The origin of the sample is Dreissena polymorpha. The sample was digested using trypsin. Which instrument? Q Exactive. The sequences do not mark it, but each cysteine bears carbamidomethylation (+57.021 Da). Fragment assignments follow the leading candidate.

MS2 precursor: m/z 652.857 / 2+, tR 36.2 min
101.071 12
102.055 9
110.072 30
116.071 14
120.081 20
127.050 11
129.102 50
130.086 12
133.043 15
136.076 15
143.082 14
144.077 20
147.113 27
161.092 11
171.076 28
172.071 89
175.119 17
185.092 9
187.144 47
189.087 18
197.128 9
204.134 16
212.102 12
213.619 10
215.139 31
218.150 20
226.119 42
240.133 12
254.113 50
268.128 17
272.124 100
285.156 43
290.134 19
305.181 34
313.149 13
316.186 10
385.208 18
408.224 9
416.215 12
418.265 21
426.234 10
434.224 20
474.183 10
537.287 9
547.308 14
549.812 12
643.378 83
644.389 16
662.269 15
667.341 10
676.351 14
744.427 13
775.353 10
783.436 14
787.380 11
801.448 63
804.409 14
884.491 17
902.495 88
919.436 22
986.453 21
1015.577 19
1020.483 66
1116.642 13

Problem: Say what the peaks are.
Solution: 147.113 y1 | 218.150 y2 | 418.265 y4 | 643.378 y6 | 744.427 y7 | 801.448 y8 | 902.495 y9 | 1015.577 y10 | 189.087 b2 | 290.134 b3 | 129.102 y1-H2O | 130.086 y1-NH3 | 783.436 y8-H2O | 884.491 y9-H2O | 549.812 y11-H2O^2+ | 171.076 b2-H2O | 272.124 b3-H2O | 385.208 b4-H2O | 161.092 a2 | 313.149 PQS internal | 316.186 TTL internal | 426.234 PQSI internal | 101.071 imm. Q

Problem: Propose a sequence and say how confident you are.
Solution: STTLTGTPQSIAK (99%)

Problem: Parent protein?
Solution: K Homology domain-containing protein (DPMN_150610, A0A9D4FE32), residues 159 to 171; number of other genes with the same peptide: 1.

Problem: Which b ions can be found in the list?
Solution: b2 and b3.